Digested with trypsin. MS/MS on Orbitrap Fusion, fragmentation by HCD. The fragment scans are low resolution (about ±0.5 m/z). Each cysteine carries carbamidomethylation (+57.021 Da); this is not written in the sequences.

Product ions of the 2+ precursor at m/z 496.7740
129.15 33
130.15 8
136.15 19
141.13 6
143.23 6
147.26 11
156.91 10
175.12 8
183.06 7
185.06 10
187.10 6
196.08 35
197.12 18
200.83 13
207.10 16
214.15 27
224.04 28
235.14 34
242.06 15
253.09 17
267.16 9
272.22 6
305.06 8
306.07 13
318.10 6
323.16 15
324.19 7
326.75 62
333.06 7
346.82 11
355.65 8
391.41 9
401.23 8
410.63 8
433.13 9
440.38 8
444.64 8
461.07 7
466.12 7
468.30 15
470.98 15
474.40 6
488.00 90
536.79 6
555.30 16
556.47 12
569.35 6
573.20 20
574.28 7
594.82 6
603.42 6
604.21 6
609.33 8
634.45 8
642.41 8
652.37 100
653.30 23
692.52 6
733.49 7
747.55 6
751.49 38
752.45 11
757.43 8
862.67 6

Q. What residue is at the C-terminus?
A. Lysine (K).

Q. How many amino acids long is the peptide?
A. The peptide has 9 residues.

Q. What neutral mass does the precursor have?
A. Take the m/z, subtract 1.00728, multiply what remains by 2, and you get 991.533 Da.

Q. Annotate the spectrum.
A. y1-18 at 129.15, Y immonium at 136.15, y1 at 147.26, a2 at 214.15, b2 at 242.06, b3-18 at 323.16, y6(2+) at 326.75, y4 at 468.30, precursor-18(2+) at 488.00, y5 at 555.30, y6-18 at 634.45, y6 at 652.37, y6 iso1 at 653.30, y7-18 at 733.49, y7 at 751.49, y7 iso1 at 752.45

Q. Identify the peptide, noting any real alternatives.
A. QIVPSYGTK - 0.99

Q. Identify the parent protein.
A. Probable malate:quinone oxidoreductase (mqo, A0A2N9AV24), residues 510 to 518.

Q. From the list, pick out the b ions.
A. b2.